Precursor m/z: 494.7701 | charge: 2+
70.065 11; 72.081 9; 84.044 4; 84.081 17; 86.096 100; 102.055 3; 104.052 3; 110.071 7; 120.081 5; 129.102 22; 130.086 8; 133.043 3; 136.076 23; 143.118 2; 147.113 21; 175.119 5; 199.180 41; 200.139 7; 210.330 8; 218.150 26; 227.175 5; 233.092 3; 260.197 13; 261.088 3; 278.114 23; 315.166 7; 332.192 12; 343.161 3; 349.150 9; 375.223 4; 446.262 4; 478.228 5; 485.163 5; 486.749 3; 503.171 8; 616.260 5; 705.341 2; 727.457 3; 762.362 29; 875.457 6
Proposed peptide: IIGGSDADIK [firm, 99%]
Mods: none | Monoisotopic mass: 987.5237 Da | Share of listed intensity explained: 57% | Backbone bonds with an ion: 6 of 9 | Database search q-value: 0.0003 | From protein: Complement C1s subcomponent (C1S, P09871) | Observed mass: 987.526 Da
Annotation:
70.065 11 ?; 72.081 9 ?; 84.044 4 ?; 84.081 17 imm(K-NH3); 86.096 100 imm(L/I); 102.055 3 ?; 104.052 3 ?; 110.071 7 ?; 120.081 5 ?; 129.102 22 y1-H2O+; 130.086 8 y1-NH3+; 133.043 3 ?; 136.076 23 ?; 143.118 2 ?; 147.113 21 y1+; 175.119 5 ?; 199.180 41 a2+; 200.139 7 ?; 210.330 8 ?; 218.150 26 ?; 227.175 5 b2+; 233.092 3 ?; 260.197 13 y2+; 261.088 3 ?; 278.114 23 ?; 315.166 7 IGGS internal; 332.192 12 ?; 343.161 3 ?; 349.150 9 ?; 375.223 4 y3+; 446.262 4 y4+; 478.228 5 ?; 485.163 5 ?; 486.749 3 ?; 503.171 8 ?; 616.260 5 ?; 705.341 2 y7+; 727.457 3 ?; 762.362 29 y8+; 875.457 6 ?

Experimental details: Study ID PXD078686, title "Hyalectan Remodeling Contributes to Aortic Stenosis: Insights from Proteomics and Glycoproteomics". The sample material stems from Homo sapiens. Sample details: material: aortic valve leaflet; extract: 4 M guanidine hydrochloride extract (core matrisome), deglycosylated. The digestion used trypsin. Instrument used: Q Exactive HF. Fragmentation used: HCD.